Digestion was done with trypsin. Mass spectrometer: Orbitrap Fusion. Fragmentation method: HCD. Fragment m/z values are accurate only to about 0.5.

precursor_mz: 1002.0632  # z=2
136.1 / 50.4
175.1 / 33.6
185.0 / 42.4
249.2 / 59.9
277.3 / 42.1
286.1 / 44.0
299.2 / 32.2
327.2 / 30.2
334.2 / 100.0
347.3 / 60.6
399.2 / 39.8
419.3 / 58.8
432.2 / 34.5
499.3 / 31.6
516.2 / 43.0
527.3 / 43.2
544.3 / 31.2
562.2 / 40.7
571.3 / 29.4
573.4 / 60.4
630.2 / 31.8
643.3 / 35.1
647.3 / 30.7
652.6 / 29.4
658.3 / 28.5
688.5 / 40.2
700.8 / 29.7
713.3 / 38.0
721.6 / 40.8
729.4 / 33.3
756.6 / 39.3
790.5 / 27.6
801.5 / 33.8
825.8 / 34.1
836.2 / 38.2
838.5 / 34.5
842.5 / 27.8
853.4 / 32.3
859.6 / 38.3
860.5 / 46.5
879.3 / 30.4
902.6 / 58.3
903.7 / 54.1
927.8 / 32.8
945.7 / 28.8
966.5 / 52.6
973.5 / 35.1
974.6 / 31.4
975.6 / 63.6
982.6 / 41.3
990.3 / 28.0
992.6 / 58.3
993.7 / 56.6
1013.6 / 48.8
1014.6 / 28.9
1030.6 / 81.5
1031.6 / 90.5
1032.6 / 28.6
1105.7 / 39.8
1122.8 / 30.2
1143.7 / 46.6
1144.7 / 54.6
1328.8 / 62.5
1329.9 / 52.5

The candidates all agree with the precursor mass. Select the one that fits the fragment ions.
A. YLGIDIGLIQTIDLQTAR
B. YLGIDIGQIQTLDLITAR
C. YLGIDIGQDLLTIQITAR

Final answer: B, YLGIDIGQIQTLDLITAR. Matches among the b and y ions: 7 for A, 16 for B and 10 for C.

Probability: 99%
Identified fragments:
y1: 175.1
a2: 249.2
b2: 277.3
b3: 334.2
y3: 347.3
b5-H2O: 544.3
b5: 562.2
y5: 573.4
y6: 688.5
y13²⁺: 721.6
y7: 801.5
b8-H2O: 842.5
b8: 860.5
y8: 902.6
y9: 1030.6
y10: 1143.7
y12: 1328.8
y12 isotope: 1329.9